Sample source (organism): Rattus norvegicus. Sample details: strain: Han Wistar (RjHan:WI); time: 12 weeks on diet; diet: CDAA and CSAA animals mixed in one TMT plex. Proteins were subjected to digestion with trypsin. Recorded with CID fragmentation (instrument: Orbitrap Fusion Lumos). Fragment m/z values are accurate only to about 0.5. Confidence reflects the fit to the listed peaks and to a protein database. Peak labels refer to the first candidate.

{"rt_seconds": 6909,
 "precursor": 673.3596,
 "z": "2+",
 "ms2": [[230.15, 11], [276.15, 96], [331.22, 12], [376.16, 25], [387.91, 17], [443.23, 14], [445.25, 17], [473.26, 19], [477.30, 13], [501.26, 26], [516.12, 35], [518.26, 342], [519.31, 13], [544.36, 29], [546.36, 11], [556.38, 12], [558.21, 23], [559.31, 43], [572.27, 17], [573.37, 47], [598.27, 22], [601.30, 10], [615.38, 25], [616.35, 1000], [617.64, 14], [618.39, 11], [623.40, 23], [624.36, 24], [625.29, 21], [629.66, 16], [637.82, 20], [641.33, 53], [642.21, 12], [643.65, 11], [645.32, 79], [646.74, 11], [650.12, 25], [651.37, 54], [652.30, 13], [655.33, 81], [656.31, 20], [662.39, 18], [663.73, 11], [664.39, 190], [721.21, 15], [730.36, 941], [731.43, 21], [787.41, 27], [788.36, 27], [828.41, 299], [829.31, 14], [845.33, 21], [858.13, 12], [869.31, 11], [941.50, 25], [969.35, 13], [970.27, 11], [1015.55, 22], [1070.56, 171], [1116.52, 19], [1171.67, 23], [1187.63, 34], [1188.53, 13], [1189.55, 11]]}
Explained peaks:
y_2	276.15
y_4	518.26
y_6	730.36
y_7	845.33
y_9	1015.55
b_4	616.35
b_6	828.41
b_8	1070.56
b_9	1171.67
y_5-H2O	615.38
b_4-H2O	598.27
prec-H2O²⁺	664.39
y_4+i	519.31
y_6+i	731.43
b_6+i	829.31
Best candidate: [TMT6plex]-TGLDPDLETR
How sure: firm
Modifications: a TMT 6/10/11-plex tag on the N-terminus; Explained intensity: 74%; Bonds covered: 6 of 9; Protein: Alanine--tRNA ligase, mitochondrial (Aars2, D3ZX08); Position in protein: 173-182; Organism: Rattus norvegicus